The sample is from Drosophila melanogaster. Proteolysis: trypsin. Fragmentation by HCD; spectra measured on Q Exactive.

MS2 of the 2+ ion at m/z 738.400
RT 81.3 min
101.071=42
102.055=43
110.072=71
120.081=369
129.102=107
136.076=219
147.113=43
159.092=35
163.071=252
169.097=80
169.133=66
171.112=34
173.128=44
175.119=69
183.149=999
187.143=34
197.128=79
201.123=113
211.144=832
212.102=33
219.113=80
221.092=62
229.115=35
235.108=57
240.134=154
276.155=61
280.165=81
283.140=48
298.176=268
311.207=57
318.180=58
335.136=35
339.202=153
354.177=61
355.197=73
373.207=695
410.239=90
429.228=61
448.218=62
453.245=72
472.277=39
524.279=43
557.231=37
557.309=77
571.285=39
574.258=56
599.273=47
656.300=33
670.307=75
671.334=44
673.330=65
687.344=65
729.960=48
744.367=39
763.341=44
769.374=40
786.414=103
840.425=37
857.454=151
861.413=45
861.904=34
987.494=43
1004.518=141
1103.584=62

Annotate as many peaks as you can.
120.081	imm(F)
136.076	imm(Y)
163.071	y2
171.112	b2
240.134	internal PAA
276.155	y3
280.165	internal PIS-18
283.140	internal NPA
298.176	internal PIS
318.180	internal VAF
335.136	internal GYN
339.202	internal PAAV
354.177	internal NPAA
355.197	y4-18
373.207	y4
410.239	internal PAAVA
448.218	b4
472.277	y5
557.309	internal PAAVAF
687.344	b7
786.414	b8
840.425	b9-17
857.454	b9
987.494	b10-17
1004.518	b10
1103.584	b11

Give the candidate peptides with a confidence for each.
IGYNPAAVAFVPISG - very high

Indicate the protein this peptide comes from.
Elongation factor 1-alpha 1 (eEF1alpha1, P08736), residues 181 to 195.

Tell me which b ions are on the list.
b2, b4, b7, b8, b9, b10 and b11.

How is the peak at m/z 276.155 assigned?
Identity of m/z 276.155: y3 - the last 3 residues (ISG), charge 1+.